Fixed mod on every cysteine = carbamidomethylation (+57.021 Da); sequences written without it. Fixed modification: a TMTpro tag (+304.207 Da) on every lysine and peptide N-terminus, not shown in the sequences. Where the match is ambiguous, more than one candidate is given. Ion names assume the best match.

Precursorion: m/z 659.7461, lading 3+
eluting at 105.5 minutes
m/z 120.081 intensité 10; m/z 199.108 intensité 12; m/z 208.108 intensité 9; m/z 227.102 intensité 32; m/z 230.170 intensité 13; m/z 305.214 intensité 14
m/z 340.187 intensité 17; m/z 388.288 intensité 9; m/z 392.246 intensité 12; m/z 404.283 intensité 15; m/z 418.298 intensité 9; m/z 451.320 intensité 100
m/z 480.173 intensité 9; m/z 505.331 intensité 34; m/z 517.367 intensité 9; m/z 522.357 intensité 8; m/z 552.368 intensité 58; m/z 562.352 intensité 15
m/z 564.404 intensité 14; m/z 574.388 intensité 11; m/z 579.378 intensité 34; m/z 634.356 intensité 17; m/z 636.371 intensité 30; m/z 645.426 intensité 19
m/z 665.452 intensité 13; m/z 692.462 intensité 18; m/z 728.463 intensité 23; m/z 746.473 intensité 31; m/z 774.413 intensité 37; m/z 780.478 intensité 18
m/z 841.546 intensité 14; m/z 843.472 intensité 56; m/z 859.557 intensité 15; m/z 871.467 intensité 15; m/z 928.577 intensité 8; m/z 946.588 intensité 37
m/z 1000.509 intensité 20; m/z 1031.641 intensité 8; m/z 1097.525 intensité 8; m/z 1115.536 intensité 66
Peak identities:
mz,ion
305.214,cleaved tag
340.187,internal PEL
404.283,b1
451.320,y1
517.367,b2
562.352,y2-NH3
574.388,b3
579.378,y2
645.426,b4
692.462,y3
728.463,b5-H2O
746.473,b5
841.546,b6-H2O
859.557,b6
928.577,b7-H2O
946.588,b7
1031.641,y6
Proposed peptide: VLGATLSPELIQK (99%)
Mass error: -0.1 ppm | Cleavages seen: 10 of 12 | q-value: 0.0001 | Protein: Puromycin-sensitive aminopeptidase (Npepps, Q11011) | Protein positions: 783-795 | Residues the ladder does not order: P8-L10

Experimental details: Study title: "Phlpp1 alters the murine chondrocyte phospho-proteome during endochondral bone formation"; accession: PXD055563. Sample from Mus musculus. Recorded for this sample: material: chondrocytes; extract: phosphopeptide enriched (Fe-NTA); fraction: 05. Proteins were proteolysed with trypsin. Acquisition instrument: Orbitrap Fusion Lumos.